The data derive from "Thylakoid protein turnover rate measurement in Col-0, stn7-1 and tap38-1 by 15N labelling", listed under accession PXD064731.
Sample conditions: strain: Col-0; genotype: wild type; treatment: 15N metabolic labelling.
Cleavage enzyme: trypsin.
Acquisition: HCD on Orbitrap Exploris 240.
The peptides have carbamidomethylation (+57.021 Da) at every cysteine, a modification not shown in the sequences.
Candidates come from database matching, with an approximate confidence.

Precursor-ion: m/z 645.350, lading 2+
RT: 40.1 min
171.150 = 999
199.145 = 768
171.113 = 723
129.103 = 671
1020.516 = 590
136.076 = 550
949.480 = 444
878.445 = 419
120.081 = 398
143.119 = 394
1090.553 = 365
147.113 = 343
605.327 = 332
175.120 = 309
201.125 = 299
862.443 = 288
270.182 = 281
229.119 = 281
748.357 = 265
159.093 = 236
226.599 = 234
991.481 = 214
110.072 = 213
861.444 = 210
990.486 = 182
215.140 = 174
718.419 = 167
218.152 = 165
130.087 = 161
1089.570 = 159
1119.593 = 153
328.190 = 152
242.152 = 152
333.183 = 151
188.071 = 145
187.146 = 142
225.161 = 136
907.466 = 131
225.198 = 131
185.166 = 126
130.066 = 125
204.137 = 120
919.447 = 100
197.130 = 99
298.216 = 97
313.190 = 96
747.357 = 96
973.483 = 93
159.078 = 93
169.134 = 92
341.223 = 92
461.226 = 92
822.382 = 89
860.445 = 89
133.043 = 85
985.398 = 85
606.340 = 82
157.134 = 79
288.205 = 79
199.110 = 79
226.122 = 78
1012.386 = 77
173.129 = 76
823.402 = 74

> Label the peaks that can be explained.
175.120 [y(1) +R] | 605.327 [y(5)] | 718.419 [y(6) +I] | 878.445 [y(7) +C] | 949.480 [y(8) +A] | 1020.516 [y(9) +A] | 1119.593 [y(10) +V] | 171.113 [b(2) +VA] | 270.182 [b(3) +V] | 341.223 [b(4) +A] | 143.119 [a(2)] | 242.152 [internal-AVA] | 313.190 [internal-AVAA] | 133.043 [C(cam) immonium]

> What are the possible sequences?
VAVAACISEITR
Conf.: very high
Alternatives: none close

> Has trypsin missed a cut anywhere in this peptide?
No missed cleavages.

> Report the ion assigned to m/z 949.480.
Identity of m/z 949.480: y(8) - the last 8 residues (ACISEITR), charge 1+.

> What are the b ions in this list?
b2, b3 and b4.

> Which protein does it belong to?
Sister chromatid cohesion protein PDS5 homolog C (PDS5C, Q8GUP3), residues 77 to 88 (not unique: other genes encoding it, 1).